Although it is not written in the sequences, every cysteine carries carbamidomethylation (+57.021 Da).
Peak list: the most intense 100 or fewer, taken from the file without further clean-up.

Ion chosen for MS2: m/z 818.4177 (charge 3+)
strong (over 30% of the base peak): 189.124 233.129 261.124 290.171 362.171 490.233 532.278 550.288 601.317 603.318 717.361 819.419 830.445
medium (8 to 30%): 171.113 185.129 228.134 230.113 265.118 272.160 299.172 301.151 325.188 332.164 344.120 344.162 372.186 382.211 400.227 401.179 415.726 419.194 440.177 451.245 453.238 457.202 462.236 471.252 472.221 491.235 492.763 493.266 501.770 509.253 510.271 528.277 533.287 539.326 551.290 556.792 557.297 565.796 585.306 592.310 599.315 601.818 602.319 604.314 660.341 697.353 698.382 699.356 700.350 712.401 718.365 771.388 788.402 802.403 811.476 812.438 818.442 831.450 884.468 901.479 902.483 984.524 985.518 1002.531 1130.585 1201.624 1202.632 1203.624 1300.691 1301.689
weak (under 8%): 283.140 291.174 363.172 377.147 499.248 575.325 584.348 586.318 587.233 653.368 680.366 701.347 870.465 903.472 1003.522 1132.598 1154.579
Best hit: LAM(+15.99)SAIGGIATQAVLNGGDFPYTGL - 99%
PTMs: oxidation on M3 | Calculated mass: 2452.2308 Da | Error: +0.2 ppm | Explained intensity: 63% | Cleavages seen: 18 of 24 | Source protein: Light harvesting complex protein (LHCP49, D7G3A4) | Species: Ectocarpus siliculosus | Observed mass: 2452.231 Da | Residues the ladder does not order: L1-A2, L15-D19, G24-L25
Explained peaks: 171.113 is y2-H2O, 185.129 is b2, 189.124 is y2, 228.134 is LN internal, 230.113 is TQ internal, 233.129 is PY-CO internal, 261.124 is PY internal, 265.118 is YT internal, 272.160 is y3-H2O, 283.140 is ATQ-H2O internal, 290.171 is y3, 291.174 is y3 13C, 299.172 is QAV internal, 301.151 is ATQ internal, 332.164 is b3, 344.120 is NGGD internal, 344.162 is PYT-H2O internal, 362.171 is PYT internal, 363.172 is PYT internal 13C, 372.186 is ATQA internal, 377.147 is AM(+15.99)SA internal, 419.194 is b4, 453.238 is y4, 462.236 is a5, 472.221 is b5-H2O, 490.233 is b5, 491.235 is b5 13C, 532.278 is y5-H2O, 533.287 is y5-H2O 13C, 550.288 is y5, 551.290 is y5 13C, 575.325 is a6, 585.306 is b6-H2O, 603.318 is b6, 660.341 is b7, 697.353 is y6, 699.356 is b8-H2O, 717.361 is b8, 718.365 is b8 13C, 812.438 is b9-H2O, 830.445 is b9, 831.450 is b9 13C, 901.479 is b10, 902.483 is b10 13C, 984.524 is b11-H2O, 1002.531 is b11, 1130.585 is b12, 1201.624 is b13, 1202.632 is b13 13C, 1300.691 is b14, 1301.689 is b14 13C

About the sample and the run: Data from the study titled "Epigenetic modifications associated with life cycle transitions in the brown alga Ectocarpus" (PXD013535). Sampled organism(s): Ectocarpus siliculosus. Conditions of this sample: strain: Ec32; material: histones from isolated nuclei; extract: acid-extracted histones, SDS-PAGE gel band, protease digest. The peptides result from digestion with trypsin. MS/MS on Q Exactive HF-X, fragmentation by HCD.